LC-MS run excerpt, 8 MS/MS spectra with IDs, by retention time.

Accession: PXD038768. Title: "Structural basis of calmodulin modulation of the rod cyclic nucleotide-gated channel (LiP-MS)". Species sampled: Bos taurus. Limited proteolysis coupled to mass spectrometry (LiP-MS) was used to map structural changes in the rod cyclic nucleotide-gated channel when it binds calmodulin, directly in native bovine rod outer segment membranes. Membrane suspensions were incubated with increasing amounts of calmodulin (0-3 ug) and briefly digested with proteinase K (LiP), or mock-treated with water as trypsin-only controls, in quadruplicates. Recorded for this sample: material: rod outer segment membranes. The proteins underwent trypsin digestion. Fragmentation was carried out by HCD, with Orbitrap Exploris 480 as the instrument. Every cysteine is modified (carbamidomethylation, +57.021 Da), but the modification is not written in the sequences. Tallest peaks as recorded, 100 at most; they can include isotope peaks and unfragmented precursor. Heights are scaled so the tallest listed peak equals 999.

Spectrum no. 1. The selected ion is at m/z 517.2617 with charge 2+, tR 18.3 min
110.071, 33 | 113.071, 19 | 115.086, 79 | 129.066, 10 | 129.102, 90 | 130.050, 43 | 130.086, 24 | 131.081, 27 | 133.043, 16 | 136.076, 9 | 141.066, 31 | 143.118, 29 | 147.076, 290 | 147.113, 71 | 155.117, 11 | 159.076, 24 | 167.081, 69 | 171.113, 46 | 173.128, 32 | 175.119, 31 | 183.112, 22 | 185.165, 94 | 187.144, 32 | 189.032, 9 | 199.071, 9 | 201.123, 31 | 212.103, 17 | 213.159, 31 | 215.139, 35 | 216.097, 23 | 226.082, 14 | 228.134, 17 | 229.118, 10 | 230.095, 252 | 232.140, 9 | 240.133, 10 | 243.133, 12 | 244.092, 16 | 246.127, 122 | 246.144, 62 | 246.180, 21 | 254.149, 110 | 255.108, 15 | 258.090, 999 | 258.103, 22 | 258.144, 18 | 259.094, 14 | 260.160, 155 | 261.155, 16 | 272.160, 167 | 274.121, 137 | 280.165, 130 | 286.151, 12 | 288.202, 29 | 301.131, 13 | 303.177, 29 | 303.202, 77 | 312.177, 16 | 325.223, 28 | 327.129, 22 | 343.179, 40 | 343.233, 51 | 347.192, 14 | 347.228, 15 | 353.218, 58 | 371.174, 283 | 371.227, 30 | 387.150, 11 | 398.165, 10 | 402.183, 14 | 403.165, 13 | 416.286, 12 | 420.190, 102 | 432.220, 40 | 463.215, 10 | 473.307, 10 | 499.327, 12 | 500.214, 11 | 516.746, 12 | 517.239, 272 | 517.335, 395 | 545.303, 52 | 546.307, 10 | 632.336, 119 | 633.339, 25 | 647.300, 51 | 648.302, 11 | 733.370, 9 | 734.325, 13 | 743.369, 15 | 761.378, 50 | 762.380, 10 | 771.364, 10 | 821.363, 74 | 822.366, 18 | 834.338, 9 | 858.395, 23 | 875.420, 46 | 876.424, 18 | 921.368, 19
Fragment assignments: 147.113: y1 +K, 261.155: y2 +N, 463.215: y4 +SD, 647.300: y6 +PS, 734.325: y7 +S, 821.363: y8 +S, 213.159: b2 +LV, 129.102: y1-H2O, 130.086: y1-NH3, 402.183: y8-H2O^2, 185.165: a2, 648.302: y6+i, 822.366: y8+i
Peptide matches:
1) LVSSPSSDNK (prob. 90%)
Theoretical neutral mass: 1032.5088 Da
Bonds covered: 6 of 9

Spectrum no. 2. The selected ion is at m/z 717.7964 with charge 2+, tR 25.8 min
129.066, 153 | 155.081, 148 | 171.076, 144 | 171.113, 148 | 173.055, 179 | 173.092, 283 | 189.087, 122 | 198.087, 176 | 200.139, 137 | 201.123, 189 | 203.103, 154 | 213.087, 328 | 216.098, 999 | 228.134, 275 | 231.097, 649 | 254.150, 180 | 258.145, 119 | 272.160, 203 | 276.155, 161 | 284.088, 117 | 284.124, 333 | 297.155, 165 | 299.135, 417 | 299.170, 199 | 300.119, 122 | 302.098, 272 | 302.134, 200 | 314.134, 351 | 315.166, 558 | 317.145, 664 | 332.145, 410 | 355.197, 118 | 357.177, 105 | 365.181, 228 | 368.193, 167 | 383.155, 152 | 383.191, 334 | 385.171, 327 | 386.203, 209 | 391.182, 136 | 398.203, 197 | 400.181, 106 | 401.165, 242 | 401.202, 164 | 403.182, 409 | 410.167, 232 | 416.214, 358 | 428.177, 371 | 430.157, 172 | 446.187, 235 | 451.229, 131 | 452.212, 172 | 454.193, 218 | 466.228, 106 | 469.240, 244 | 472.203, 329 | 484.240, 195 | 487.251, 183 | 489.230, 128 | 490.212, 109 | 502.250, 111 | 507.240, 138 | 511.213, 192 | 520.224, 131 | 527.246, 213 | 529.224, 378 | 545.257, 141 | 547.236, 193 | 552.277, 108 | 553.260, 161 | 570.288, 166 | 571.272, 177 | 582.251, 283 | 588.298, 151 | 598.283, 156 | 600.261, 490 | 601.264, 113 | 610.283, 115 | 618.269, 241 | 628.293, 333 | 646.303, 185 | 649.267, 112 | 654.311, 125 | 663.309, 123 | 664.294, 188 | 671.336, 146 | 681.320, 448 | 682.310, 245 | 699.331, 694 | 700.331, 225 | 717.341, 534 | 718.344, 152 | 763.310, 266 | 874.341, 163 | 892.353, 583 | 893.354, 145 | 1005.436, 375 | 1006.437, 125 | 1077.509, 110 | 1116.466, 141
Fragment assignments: 276.155: y2 +EK, 391.182: y3 +D, 520.224: y4 +E, 649.267: y5 +E, 763.310: y6 +N, 892.353: y7 +E, 1005.436: y8 +I, 173.055: b2 +DG, 302.098: b3 +E, 430.157: b4 +Q, 258.145: y2-H2O, 874.341: y7-H2O, 1116.466: y9-NH3, 284.088: b3-H2O, 893.354: y7+i, 1006.437: y8+i
Peptide matches:
1) DGEQIENEEDEK (prob. 90%)
Theoretical neutral mass: 1433.5794 Da
Bonds covered: 9 of 11

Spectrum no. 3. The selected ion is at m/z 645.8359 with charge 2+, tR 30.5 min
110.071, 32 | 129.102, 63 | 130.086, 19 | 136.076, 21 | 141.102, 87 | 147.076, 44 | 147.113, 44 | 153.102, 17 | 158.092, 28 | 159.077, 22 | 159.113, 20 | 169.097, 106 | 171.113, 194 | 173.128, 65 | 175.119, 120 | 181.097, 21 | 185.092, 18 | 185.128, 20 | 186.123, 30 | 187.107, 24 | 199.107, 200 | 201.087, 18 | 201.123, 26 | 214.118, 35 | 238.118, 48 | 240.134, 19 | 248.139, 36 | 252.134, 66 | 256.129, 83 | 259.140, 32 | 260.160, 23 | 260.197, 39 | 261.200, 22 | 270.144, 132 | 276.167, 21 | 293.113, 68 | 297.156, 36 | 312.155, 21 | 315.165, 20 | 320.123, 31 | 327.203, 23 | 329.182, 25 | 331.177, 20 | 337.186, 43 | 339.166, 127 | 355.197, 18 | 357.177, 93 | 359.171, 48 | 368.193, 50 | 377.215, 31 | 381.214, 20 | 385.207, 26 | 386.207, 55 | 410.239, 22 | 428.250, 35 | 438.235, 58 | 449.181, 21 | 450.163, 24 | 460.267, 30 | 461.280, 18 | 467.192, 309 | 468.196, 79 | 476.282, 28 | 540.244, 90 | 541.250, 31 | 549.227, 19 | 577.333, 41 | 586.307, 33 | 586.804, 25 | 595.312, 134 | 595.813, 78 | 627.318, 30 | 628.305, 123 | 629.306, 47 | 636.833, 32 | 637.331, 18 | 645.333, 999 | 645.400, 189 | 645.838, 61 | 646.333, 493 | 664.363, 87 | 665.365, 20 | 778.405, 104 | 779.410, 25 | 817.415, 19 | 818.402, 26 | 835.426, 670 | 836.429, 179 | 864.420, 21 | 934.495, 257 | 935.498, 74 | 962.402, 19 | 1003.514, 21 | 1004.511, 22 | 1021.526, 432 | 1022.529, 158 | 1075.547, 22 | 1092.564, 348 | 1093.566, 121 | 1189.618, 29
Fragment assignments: 175.119: y1 +R, 276.167: y2 +T, 377.215: y3 +T, 476.282: y4 +V, 577.333: y5 +T, 664.363: y6 +S, 778.405: y7 +N, 835.426: y8 +G, 934.495: y9 +V, 1021.526: y10 +S, 1092.564: y11 +A, 1189.618: y12 +P, 595.312: y12^2, 199.107: b2 +TP, 270.144: b3 +A, 357.177: b4 +S, 158.092: y1-NH3, 259.140: y2-NH3, 817.415: y8-H2O, 818.402: y8-NH3, 1003.514: y10-H2O, 586.307: y12-H2O^2, 181.097: b2-H2O, 252.134: b3-H2O, 339.166: b4-H2O, 438.235: b5-H2O, 171.113: a2, 329.182: a4, 636.833: prec-H2O^2, 645.838: prec^2, 141.102: internal PA-CO, 159.077: internal AS, 159.113: internal SV-CO, 169.097: internal PA, 173.128: internal TV-CO, 187.107: internal SV, 201.123: internal TV, 238.118: internal PAS-H2O, 256.129: internal PAS, 315.165: internal ASVG, 355.197: internal PASV, 586.804: y12-H2O^2+i, 595.813: y12^2+i, 637.331: prec-H2O^2+i, 665.365: y6+i, 779.410: y7+i, 836.429: y8+i, 935.498: y9+i, 1004.511: y10-H2O+i, 1022.529: y10+i, 1093.566: y11+i
Peptide matches:
1) TPASVGNSTVTTR (prob. 99%)
Theoretical neutral mass: 1289.6575 Da
Bonds covered: 12 of 12

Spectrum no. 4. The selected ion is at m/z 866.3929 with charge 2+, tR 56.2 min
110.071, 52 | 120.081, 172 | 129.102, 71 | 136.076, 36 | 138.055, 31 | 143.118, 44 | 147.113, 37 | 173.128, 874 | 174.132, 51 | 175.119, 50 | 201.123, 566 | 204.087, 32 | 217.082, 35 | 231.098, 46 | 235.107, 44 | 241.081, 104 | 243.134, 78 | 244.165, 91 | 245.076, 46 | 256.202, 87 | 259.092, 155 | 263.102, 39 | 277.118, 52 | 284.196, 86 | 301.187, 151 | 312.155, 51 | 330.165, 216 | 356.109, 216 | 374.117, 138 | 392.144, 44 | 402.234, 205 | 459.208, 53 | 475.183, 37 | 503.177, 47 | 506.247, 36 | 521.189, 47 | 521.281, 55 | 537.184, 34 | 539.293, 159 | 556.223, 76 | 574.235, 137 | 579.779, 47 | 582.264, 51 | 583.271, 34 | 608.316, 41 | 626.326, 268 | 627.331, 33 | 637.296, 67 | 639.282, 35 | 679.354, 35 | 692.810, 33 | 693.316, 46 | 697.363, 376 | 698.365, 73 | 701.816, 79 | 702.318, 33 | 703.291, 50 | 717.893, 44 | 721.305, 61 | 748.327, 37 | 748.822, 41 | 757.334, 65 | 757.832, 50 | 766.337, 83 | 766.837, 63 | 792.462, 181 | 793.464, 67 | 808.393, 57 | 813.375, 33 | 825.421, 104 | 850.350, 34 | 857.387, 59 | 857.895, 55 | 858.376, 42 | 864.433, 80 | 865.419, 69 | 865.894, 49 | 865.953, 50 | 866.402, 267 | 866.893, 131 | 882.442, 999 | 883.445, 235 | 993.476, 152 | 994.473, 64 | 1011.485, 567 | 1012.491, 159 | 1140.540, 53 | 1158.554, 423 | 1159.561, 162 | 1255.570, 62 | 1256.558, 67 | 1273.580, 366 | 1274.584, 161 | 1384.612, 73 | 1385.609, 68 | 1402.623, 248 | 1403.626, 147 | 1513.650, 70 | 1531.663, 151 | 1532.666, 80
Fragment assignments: 147.113: y1 +K, 244.165: y2 +P, 301.187: y3 +G, 402.234: y4 +T, 539.293: y5 +H, 626.326: y6 +S, 697.363: y7 +A, 825.421: y8 +Q, 882.442: y9 +G, 1011.485: y10 +E, 506.247: y10^2, 1158.554: y11 +F, 579.779: y11^2, 1273.580: y12 +D, 637.296: y12^2, 1402.623: y13 +E, 701.816: y13^2, 1531.663: y14 +E, 766.337: y14^2, 201.123: b2 +SL, 330.165: b3 +E, 459.208: b4 +E, 574.235: b5 +D, 721.305: b6 +F, 850.350: b7 +E, 129.102: y1-H2O, 521.281: y5-H2O, 608.316: y6-H2O, 679.354: y7-H2O, 808.393: y8-NH3, 864.433: y9-H2O, 993.476: y10-H2O, 1140.540: y11-H2O, 1255.570: y12-H2O, 1256.558: y12-NH3, 1384.612: y13-H2O, 692.810: y13-H2O^2, 1513.650: y14-H2O, 757.334: y14-H2O^2, 312.155: b3-H2O, 556.223: b5-H2O, 703.291: b6-H2O, 173.128: a2, 857.387: prec-H2O^2, 217.082: internal ED-CO, 231.098: internal EE-CO, 235.107: internal DF-CO, 241.081: internal EE-H2O, 243.134: internal LE, 245.076: internal ED, 259.092: internal EE, 263.102: internal DF, 277.118: internal FE, 356.109: internal EED-H2O, 374.117: internal EED, 392.144: internal EDF, 521.189: internal EEDF, 110.071: imm. H, 120.081: imm. F, 174.132: a2+i, 627.331: y6+i, 693.316: y13-H2O^2+i, 698.365: y7+i, 702.318: y13^2+i, 757.832: y14-H2O^2+i, 766.837: y14^2+i, 857.895: prec-H2O^2+i, 883.445: y9+i, 994.473: y10-H2O+i, 1012.491: y10+i, 1159.561: y11+i, 1274.584: y12+i, 1385.609: y13-H2O+i, 1403.626: y13+i, 1532.666: y14+i
Peptide matches:
1) SLEEDFEGQASHTGPK (prob. 99%)
Theoretical neutral mass: 1730.7748 Da
Bonds covered: 14 of 15

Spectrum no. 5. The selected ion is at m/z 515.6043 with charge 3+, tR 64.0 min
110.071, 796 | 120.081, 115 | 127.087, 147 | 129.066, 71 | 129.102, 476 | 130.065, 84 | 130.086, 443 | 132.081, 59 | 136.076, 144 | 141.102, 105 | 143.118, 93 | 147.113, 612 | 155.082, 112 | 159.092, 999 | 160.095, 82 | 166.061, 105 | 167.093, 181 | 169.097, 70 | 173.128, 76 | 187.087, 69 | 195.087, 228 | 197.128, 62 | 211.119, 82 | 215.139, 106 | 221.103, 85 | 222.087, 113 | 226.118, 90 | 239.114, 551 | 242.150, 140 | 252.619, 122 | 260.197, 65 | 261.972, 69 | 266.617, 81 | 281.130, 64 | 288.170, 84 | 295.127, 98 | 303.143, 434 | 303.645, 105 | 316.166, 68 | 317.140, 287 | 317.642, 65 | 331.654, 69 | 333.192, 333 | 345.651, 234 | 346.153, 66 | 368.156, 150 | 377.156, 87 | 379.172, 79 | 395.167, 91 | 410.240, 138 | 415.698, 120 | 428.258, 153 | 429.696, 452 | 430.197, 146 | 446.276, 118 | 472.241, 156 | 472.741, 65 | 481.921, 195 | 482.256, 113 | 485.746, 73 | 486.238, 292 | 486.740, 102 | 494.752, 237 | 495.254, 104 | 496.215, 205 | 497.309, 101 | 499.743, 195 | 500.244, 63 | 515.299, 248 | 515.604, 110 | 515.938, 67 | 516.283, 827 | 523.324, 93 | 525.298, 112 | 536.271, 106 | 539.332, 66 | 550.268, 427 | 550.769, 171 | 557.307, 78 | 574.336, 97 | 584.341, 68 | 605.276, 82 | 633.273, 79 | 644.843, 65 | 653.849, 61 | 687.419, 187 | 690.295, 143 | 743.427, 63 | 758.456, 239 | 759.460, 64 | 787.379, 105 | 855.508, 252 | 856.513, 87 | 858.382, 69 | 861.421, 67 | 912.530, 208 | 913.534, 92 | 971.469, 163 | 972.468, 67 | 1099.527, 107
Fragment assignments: 147.113: y1 +K, 333.192: y2 +W, 446.276: y3 +L, 574.336: y4 +Q, 687.419: y5 +L, 758.456: y6 +A, 855.508: y7 +P, 428.258: y7^2, 912.530: y8 +G, 525.298: y9^2 +H, 653.849: y11^2 +EQ, 481.921: y12^3 +H, 239.114: b2 +TH, 368.156: b3 +E, 496.215: b4 +Q, 633.273: b5 +H, 317.140: b5^2, 690.295: b6 +G, 345.651: b6^2, 858.382: b8 +PA, 429.696: b8^2, 971.469: b9 +L, 486.238: b9^2, 1099.527: b10 +Q, 550.268: b10^2, 129.102: y1-H2O, 130.086: y1-NH3, 316.166: y2-NH3, 557.307: y4-NH3, 644.843: y11-H2O^2, 221.103: b2-H2O, 211.119: a2, 605.276: a5, 515.604: prec^3, 127.087: internal GP-CO, 141.102: internal PA-CO, 155.082: internal GP, 167.093: internal HG-CO, 169.097: internal PA, 195.087: internal HG, 226.118: internal GPA, 242.150: internal LQ, 377.156: internal HEQ-H2O, 395.167: internal HEQ, 410.240: internal PALQ, 523.324: internal PALQL, 110.071: imm. H, 159.092: imm. W, 160.095: imm. W+i, 317.642: b5^2+i, 346.153: b6^2+i, 430.197: b8^2+i, 482.256: y12^3+i, 486.740: b9^2+i, 515.938: prec^3+i, 550.769: b10^2+i, 759.460: y6+i, 856.513: y7+i, 913.534: y8+i, 972.468: b9+i
Peptide matches:
1) THEQHGPALQLWK (prob. 99%)
Theoretical neutral mass: 1543.7896 Da
Bonds covered: 12 of 12

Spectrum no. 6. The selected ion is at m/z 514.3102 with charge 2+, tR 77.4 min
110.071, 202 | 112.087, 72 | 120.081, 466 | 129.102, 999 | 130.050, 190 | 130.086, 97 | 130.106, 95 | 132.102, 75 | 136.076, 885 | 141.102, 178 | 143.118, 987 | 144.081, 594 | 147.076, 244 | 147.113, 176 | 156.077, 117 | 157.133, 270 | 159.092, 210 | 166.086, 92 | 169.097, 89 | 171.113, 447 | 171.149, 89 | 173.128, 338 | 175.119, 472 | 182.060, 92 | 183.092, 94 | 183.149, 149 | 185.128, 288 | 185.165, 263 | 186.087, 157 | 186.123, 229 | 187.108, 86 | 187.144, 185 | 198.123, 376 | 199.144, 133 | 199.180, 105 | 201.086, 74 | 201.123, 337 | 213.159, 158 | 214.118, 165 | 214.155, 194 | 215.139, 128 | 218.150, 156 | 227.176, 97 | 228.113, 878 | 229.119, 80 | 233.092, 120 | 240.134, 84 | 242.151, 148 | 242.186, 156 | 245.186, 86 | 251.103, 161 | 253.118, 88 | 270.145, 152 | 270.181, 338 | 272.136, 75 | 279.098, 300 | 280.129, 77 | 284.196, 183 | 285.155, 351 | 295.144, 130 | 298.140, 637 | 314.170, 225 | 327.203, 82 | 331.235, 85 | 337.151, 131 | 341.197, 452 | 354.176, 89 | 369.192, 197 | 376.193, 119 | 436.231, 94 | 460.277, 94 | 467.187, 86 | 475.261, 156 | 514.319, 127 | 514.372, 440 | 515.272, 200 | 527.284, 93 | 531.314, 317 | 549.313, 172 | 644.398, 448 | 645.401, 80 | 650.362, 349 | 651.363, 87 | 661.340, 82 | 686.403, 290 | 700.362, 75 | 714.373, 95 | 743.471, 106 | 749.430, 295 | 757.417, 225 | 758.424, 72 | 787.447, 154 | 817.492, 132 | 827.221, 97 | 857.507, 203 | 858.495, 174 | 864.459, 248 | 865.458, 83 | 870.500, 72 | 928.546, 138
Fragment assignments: 147.113: y1 +K, 218.150: y2 +A, 331.235: y3 +I, 460.277: y4 +E, 531.314: y5 +A, 644.398: y6 +I, 743.471: y7 +V, 857.507: y8 +N, 928.546: y9 +A, 171.113: b2 +VA, 285.155: b3 +N, 129.102: y1-H2O, 130.086: y1-NH3, 201.123: y2-NH3, 143.118: a2, 130.106: y1-H2O+i, 645.401: y6+i
Peptide matches:
1) VANVIAEIAK (prob. 99%)
Theoretical neutral mass: 1026.6073 Da
Bonds covered: 9 of 9

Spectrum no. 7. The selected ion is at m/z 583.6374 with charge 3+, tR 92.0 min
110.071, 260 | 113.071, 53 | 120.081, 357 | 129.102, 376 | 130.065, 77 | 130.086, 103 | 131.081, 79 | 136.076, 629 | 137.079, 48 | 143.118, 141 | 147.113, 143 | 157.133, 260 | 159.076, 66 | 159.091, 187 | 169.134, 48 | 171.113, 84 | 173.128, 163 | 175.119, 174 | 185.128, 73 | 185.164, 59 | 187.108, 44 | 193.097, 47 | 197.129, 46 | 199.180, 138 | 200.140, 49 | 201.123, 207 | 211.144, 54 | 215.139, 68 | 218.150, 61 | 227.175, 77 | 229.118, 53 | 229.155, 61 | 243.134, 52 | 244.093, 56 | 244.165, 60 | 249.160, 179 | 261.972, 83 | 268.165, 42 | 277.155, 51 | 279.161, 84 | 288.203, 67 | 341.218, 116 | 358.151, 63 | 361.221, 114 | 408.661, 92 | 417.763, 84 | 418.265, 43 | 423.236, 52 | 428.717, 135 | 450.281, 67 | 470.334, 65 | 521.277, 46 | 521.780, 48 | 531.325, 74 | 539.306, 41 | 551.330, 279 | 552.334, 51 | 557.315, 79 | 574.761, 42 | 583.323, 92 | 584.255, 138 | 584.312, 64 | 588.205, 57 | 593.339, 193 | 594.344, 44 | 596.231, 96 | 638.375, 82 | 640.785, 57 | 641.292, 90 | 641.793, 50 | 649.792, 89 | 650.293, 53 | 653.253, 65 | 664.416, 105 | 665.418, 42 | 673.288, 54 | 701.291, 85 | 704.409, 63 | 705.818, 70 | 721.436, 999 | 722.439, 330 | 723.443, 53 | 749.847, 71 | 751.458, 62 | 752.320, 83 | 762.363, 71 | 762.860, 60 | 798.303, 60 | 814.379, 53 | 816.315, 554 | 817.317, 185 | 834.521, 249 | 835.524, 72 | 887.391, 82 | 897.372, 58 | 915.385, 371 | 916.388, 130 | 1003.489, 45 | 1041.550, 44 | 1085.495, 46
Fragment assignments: 147.113: y1 +K, 450.281: y3 +FR, 551.330: y4 +T, 664.416: y5 +L, 721.436: y6 +G, 361.221: y6^2, 834.521: y7 +I, 417.763: y7^2, 358.151: b3 +YGH, 588.205: b5 +DD, 701.291: b6 +L, 816.315: b7 +D, 408.661: b7^2, 915.385: b8 +V, 1085.495: b10 +IG, 129.102: y1-H2O, 130.086: y1-NH3, 704.409: y6-NH3, 798.303: b7-H2O, 897.372: b8-H2O, 193.097: a2, 887.391: a8, 143.118: internal IG-CO, 171.113: internal IG, 197.129: internal LT-H2O, 201.123: internal DL-CO, 215.139: internal LT, 229.118: internal DL, 110.071: imm. H, 120.081: imm. F, 136.076: imm. Y, 137.079: imm. Y+i, 418.265: y7^2+i, 552.334: y4+i, 665.418: y5+i, 722.439: y6+i, 723.443: y6+2i, 817.317: b7+i, 835.524: y7+i, 916.388: b8+i
Peptide matches:
1) YGHDDLDVIGLTFRK (prob. 99%)
Theoretical neutral mass: 1747.8893 Da
Bonds covered: 10 of 14

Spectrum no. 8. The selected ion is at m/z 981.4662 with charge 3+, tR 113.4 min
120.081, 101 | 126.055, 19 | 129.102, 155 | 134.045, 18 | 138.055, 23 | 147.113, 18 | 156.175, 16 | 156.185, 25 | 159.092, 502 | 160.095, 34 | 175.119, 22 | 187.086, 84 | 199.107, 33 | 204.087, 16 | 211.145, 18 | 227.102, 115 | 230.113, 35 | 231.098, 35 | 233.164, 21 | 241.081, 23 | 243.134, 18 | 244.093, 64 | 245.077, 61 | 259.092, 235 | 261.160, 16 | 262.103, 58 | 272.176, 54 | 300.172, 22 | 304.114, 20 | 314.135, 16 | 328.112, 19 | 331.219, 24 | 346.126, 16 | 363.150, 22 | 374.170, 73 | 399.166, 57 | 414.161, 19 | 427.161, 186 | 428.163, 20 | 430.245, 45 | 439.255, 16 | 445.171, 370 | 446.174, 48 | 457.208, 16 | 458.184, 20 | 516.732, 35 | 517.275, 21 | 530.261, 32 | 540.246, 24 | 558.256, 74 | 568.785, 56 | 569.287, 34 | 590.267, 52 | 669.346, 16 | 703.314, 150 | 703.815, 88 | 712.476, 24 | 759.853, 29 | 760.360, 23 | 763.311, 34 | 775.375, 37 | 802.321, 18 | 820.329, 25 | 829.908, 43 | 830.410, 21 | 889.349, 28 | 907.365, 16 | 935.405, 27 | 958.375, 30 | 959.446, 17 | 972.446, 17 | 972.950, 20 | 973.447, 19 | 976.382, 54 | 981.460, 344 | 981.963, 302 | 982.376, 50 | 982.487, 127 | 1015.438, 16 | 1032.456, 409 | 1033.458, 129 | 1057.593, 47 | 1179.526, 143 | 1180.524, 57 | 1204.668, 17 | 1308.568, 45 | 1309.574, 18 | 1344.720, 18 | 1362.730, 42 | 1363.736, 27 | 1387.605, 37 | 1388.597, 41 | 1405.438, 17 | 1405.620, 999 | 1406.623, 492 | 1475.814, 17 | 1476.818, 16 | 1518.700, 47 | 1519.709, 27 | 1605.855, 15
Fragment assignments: 134.045: y1 +D, 262.103: y2 +Q, 363.150: y3 +T, 763.311: y7, 820.329: y8 +G, 907.365: y9 +S, 261.160: b2 +FL, 712.476: b6, 1057.593: b9 +DTE, 1204.668: b10 +F, 1362.730: b12 +SA, 1475.814: b13 +I, 244.093: y2-H2O, 245.077: y2-NH3, 346.126: y3-NH3, 802.321: y8-H2O, 889.349: y9-H2O, 1344.720: b12-H2O, 233.164: a2, 981.460: prec^3, 120.081: imm. F, 1363.736: b12+i, 1476.818: b13+i
Peptide matches:
1) FLKPLIDTEFSAIEGSGTESGPTDSTQD (prob. 90%)
Theoretical neutral mass: 2941.3717 Da
Bonds covered: 12 of 27
Likely also present: EEWLPEFPCGNSSPWK (2+), giving 147.113: y1, 259.092: b2, 430.245: y3, 445.171: b3, 517.275: y4, 558.256: b4, 775.375: y7, 935.405: y8, 1032.456: y9, 1179.526: y10, 1308.568: y11, 1405.620: y12, 1518.700: y13